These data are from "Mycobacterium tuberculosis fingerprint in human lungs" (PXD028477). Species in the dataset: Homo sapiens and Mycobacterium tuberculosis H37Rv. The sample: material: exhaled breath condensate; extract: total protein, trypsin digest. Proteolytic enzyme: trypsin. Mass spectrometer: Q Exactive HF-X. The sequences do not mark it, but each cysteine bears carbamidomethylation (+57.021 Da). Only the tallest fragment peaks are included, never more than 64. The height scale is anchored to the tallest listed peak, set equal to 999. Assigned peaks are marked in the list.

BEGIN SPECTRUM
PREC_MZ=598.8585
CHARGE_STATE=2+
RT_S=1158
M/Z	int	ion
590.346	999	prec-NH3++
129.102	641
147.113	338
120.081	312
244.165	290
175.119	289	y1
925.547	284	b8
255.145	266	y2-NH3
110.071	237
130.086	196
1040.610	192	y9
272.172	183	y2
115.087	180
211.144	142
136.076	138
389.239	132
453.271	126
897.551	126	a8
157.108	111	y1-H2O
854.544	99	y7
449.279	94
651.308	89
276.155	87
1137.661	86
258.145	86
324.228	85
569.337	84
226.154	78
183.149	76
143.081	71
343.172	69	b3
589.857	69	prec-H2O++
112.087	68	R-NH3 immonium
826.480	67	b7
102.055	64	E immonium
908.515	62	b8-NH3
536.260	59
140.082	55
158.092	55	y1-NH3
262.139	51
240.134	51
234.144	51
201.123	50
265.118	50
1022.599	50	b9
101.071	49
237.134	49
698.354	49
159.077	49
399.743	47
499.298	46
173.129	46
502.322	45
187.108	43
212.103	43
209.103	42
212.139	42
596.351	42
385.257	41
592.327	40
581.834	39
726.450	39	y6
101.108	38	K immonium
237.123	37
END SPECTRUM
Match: RGEKELLVPR, probability 99%
Mods: none
Elemental formula: C52H93N17O15
Theoretical neutral mass: 1195.7037 Da
Error: -1.1 ppm
Share of listed intensity explained: 40%
Backbone bonds with an ion: 6 of 9
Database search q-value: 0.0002
Protein: Alpha-1B-glycoprotein (A1BG, P04217)
Protein's organism: Homo sapiens
Neutral mass: 1195.702 Da